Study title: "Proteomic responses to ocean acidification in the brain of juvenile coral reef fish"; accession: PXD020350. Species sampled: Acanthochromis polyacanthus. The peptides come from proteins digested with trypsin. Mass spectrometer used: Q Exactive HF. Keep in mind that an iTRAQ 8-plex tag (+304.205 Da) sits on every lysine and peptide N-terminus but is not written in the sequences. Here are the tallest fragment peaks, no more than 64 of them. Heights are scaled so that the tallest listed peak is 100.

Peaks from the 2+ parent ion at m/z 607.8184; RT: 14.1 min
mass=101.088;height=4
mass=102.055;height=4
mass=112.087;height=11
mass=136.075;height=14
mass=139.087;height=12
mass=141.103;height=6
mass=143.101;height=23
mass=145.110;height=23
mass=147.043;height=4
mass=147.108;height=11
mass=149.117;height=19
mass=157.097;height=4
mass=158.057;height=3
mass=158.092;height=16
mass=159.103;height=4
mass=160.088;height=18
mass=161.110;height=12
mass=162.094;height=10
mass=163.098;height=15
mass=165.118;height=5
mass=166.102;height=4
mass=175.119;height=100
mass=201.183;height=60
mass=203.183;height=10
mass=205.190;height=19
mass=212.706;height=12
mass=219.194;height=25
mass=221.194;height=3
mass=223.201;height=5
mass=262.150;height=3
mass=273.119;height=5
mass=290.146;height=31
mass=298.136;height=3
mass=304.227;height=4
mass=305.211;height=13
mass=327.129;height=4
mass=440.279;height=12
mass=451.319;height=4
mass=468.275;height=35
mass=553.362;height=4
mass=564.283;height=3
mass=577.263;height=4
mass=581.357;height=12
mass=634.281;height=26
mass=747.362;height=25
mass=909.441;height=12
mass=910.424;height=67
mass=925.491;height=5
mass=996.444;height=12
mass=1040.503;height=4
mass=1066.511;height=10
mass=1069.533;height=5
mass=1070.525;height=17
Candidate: YLGGTEDR
Match confidence: high
Elemental formula: C45[13C]7H83N14[15N]O18 | Calculated monoisotopic mass: 1213.6246 Da | Matched intensity: 42% | Protein: Fascin (A0A3Q1G616) | Location: 115-122 | Protein's organism: Acanthochromis polyacanthus
Peaks accounted for: 102.055 imm. E | 112.087 imm. R-NH3 | 136.075 imm. Y | 158.092 y1-NH3+ | 175.119 y1+ | 273.119 y2-NH3+ | 290.146 y2+ | 305.211 whole tag | 440.279 a1+ | 468.275 b1+ | 553.362 a2+ | 577.263 y5+ | 581.357 b2+ | 634.281 y6+ | 747.362 y7+ | 925.491 b6+ | 1040.503 b7+